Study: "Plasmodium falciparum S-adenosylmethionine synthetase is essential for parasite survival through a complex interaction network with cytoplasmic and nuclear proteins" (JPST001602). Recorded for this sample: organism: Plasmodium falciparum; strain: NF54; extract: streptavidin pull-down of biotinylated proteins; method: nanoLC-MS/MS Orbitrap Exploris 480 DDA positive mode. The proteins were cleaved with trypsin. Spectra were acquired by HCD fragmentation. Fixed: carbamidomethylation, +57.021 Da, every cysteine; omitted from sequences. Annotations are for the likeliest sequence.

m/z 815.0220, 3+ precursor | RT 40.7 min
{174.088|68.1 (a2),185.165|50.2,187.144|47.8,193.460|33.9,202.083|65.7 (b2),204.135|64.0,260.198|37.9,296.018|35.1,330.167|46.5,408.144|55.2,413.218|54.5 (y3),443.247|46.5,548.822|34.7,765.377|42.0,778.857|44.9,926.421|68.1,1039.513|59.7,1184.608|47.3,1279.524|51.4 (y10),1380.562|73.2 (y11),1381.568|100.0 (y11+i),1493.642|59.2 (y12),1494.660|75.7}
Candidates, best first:
* NSCSIASMVLTTECMMVDHEK	90%
Precursor error: +3.4 ppm; Intensity explained: 37%; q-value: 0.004; Residues the ladder does not order: N1-S2, C3-V9, T12-D18, H19-K21